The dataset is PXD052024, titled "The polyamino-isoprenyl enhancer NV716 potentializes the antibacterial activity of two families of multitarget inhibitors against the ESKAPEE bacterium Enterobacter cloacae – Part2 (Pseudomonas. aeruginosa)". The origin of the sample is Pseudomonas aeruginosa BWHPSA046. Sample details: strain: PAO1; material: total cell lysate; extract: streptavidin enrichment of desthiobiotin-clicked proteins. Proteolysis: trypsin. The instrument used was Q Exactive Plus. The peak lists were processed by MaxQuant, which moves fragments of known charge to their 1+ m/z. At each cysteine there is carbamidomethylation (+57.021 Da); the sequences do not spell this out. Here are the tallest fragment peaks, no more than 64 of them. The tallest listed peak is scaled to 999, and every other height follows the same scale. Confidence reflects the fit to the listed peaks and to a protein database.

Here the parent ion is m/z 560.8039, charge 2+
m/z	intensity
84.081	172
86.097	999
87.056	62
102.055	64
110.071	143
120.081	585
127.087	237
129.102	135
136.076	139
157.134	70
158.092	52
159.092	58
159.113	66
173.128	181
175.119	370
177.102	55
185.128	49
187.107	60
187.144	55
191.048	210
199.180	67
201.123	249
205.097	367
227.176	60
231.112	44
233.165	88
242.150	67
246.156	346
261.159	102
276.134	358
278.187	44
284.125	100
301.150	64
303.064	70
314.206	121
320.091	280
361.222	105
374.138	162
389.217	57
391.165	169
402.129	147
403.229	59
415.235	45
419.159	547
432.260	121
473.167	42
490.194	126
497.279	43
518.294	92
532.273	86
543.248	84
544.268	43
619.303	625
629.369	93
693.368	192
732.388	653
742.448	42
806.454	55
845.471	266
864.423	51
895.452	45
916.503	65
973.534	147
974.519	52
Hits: {"FGALLSEVER": "confident"}
Mods: none
Theoretical neutral mass: 1119.5924 Da
Explained intensity: 56%
Bond coverage: 8 of 9
Source protein: HTH-type transcriptional regulator ExsA (exsA, P26993)
Residues: 92-101
Taxon: Pseudomonas aeruginosa
Measured neutral mass: 1119.593 Da
Stretches of unproven order: V8-E9
Explained peaks:
m/z 86.097: immonium L/I
m/z 732.388: y6
m/z 619.303: y5
m/z 120.081: immonium F
m/z 175.119: y1
m/z 205.097: b2
m/z 276.134: b3
m/z 845.471: y7
m/z 201.123: int(LS)
m/z 173.128: int(LS-CO)
m/z 973.534: y9
m/z 314.206: int(LLS)
m/z 361.222: a4
m/z 532.273: y4
m/z 157.134: int(AL-CO)
m/z 242.150: int(GAL)
m/z 199.180: int(LL-CO)
m/z 916.503: y8
m/z 102.055: immonium E
m/z 301.150: y5-H2O++
m/z 227.176: int(LL)
m/z 403.229: y3
m/z 389.217: b4
m/z 177.102: a2
m/z 158.092: y1-NH3
m/z 185.128: int(AL)